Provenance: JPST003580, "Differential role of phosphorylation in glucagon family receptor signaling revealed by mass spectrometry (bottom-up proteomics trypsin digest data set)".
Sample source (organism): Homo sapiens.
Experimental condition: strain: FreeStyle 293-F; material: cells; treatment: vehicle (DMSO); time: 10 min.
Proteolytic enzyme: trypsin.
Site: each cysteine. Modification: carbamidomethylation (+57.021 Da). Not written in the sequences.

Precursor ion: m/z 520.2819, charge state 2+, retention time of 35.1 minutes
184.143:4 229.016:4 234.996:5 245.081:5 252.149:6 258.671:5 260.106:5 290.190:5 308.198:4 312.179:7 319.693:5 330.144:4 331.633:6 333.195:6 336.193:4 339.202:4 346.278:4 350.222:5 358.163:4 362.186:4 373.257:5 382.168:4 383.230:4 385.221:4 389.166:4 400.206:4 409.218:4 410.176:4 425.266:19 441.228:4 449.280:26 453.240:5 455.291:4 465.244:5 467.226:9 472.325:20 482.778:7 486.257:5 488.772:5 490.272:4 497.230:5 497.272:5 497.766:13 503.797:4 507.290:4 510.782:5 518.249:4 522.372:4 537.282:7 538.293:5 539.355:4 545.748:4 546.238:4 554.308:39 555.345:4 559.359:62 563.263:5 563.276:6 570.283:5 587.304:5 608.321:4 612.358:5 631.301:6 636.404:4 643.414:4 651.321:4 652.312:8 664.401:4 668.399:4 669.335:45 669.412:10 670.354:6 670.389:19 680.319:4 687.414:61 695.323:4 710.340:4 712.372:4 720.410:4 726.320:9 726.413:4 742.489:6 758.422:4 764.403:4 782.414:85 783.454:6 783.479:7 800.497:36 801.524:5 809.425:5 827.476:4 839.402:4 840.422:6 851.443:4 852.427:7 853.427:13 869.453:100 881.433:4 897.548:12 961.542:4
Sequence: no peptide assigned
Measured neutral mass: 1038.549 Da